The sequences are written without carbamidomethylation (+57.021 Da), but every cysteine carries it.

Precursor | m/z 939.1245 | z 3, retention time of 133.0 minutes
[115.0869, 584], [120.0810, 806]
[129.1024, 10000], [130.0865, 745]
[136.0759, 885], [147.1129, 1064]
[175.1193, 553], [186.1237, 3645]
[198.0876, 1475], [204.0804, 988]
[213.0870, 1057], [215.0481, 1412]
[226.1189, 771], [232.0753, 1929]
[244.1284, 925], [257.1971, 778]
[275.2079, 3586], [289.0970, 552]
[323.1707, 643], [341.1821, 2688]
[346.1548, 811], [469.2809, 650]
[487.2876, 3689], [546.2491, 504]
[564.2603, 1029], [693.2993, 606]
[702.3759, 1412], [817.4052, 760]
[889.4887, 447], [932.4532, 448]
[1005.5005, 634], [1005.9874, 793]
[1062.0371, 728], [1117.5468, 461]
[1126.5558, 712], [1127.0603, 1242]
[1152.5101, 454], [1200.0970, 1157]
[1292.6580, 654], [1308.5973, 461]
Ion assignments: 147.1129 is y1 +K; 275.2079 is y2 +K; 487.2876 is y4 +PD; 702.3759 is y6 +SQ; 817.4052 is y7 +D; 1152.5101 is y10 +GYD; 1005.5005 is y18²⁺; 1062.0371 is y19²⁺ +I; 1126.5558 is y20²⁺ +E; 1200.0970 is y21²⁺ +F; 1292.6580 is y23²⁺ +GK; 232.0753 is b2 +AC; 289.0970 is b3 +G; 564.2603 is b5 +KF; 693.2993 is b6 +E; 129.1024 is y1-H2O; 130.0865 is y1-NH3; 257.1971 is y2-H2O; 469.2809 is y4-H2O; 1117.5468 is y20-H2O²⁺; 546.2491 is b5-H2O; 204.0804 is a2; 186.1237 is internal GK; 213.0870 is internal PD; 226.1189 is internal QP; 244.1284 is internal DK; 341.1821 is internal PDK; 346.1548 is internal CGK; 120.0810 is immonium F; 136.0759 is immonium Y; 1127.0603 is y20²⁺ isotope
Best hit: ACGKFEISAIRDLTTGYDDSQPDKK
How sure: very strong
Calculated mass: 2814.3494 Da; Precursor error: +0.8 ppm; Source protein: Phosphopentomutase (PGM2, Q96G03); Protein positions: 509-533; Organism: Homo sapiens; Observed mass: 2814.352 Da; Order not shown by the fragments: A1-C2, S8-T15, G16-D18, S20-Q21, P22-D23

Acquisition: Organism of origin: Homo sapiens. Recorded for this sample: material: peripheral blood mononuclear cells; treatment: inflammatory stimulation; extract: cytoplasmic protein fraction; method: Q Exactive, shotgun LC-MS/MS. The proteins were cleaved with trypsin. Fragmentation: HCD.